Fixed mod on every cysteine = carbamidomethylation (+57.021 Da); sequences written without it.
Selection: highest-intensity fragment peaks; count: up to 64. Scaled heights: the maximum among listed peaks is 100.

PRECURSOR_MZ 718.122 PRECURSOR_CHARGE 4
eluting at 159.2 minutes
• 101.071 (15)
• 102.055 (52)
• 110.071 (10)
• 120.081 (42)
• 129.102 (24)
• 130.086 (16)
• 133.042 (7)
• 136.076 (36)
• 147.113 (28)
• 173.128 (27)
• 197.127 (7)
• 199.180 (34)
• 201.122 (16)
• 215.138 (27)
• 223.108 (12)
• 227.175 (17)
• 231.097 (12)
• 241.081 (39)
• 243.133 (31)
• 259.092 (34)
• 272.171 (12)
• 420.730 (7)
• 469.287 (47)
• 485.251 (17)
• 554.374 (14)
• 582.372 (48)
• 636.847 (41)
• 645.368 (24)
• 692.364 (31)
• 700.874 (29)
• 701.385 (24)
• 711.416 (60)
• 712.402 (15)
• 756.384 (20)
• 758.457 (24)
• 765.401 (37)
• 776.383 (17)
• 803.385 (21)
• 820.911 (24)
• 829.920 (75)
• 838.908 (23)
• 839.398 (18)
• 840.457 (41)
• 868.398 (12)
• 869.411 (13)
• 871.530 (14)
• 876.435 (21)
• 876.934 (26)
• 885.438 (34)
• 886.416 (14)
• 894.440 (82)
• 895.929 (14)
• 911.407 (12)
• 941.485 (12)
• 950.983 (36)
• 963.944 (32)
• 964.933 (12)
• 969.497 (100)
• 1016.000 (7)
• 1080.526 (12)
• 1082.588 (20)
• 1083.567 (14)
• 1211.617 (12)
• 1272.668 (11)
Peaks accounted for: 969.497 -> b8 | 894.440 -> y15(2+) | 829.920 -> y14(2+) | 711.416 -> b6 | 102.055 -> E immonium | 582.372 -> b5 | 469.287 -> b4 | 636.847 -> y11(2+) | 840.457 -> b7 | 241.081 -> internal EE-18 | 765.401 -> y13(2+) | 950.983 -> y16(2+) | 885.438 -> y15-18(2+) | 259.092 -> internal EE | 199.180 -> internal LI-28 | 692.364 -> y12-17(2+) | 243.133 -> internal LE | 700.874 -> y12(2+) | 147.113 -> y1 | 215.138 -> internal LE-28 | 645.368 -> y5 | 129.102 -> y1-18 | 820.911 -> y14-18(2+) | 758.457 -> y6 | 756.384 -> y13-18(2+) | 1082.588 -> b9 | 485.251 -> b8(2+) | 227.175 -> internal LI | 130.086 -> y1-17 | 101.071 -> Q immonium | 871.530 -> y7 | 554.374 -> a5 | 231.097 -> internal TE | 1211.617 -> b10 | 1272.668 -> y11 | 420.730 -> b7(2+)
Likeliest peptide: RIAQLEEELEEEQGNTELINDRLK
Estimated confidence: secure, 99%
Also possible: none in contention
Chemical formula: C120H201N35O46 | Monoisotopic mass: 2868.4465 Da | Matched intensity: 71% | Backbone bonds with an ion: 14 of 23 | Measured neutral mass: 2868.459 Da | Stretches of unproven order: R1-Q4, G14-E17, N20-L23

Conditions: Sampled organism(s): Homo sapiens. Conditions of this sample: material: colorectal tissue, microdissected cells (FFPE); clinical group: normal mucosa. Peptide fragmentation: HCD.